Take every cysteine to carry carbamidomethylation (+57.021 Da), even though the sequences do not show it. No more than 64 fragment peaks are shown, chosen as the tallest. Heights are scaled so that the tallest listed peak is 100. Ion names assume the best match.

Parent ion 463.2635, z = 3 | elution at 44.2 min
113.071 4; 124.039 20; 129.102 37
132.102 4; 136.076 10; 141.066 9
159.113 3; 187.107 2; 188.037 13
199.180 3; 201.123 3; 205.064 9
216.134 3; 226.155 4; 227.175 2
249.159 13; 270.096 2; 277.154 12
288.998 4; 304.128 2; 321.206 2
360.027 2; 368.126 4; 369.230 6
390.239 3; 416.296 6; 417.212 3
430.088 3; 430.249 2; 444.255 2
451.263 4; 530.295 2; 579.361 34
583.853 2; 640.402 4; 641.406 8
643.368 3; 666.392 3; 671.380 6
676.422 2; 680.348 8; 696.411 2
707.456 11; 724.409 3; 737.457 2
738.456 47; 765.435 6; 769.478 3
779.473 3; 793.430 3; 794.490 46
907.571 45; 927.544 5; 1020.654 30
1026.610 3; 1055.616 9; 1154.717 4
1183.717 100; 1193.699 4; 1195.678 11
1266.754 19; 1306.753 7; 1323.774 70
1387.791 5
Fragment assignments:
ion	m/z
y3	416.296
y4	579.361
y5	707.456
y6	794.490
y7	907.571
y8	1020.654
y9	1183.717
y10^3+	444.255
b2	205.064
b3	368.126
y1-18	129.102
y9-17^2+	583.853
y10-64	1266.754
b2-64	141.066
b3-64	304.128
b4-64	417.212
b5-64	530.295
internal-LI-28	199.180
internal-IS	201.123
internal-SK	216.134
internal-LI	227.175
internal-YL-28	249.159
internal-YL	277.154
internal-YLI	390.239
imm(Y)	136.076
Interpretation: GM(+15.99)YLISKYIRK
Assignment confidence: 0.99
Modified residues: oxidation on M2 | Calculated mass: 1386.7693 Da | Precursor error: -0.5 ppm | Explained intensity: 58% | Backbone bonds with an ion: 8 of 10 | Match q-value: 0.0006 | Protein: Asparagine synthetase [glutamine-hydrolyzing] (ASNS, P08243) | Protein's organism: Homo sapiens | Order not shown by the fragments: I9-K11

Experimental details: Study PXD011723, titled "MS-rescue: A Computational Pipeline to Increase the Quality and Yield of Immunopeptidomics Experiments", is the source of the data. In terms of species, the sample is from Homo sapiens. Immunopeptidomics of the Jurkat T-cell leukemia line, in which HLA class I peptides were isolated after cell lysis with different detergents at concentrations above or below their critical micelle concentration. The data serve to test a computational pipeline that refines peptide-spectrum assignment using the HLA allele binding specificities of the cell line. No protease step here; the peptides were measured undigested. MS used: Orbitrap Fusion Lumos.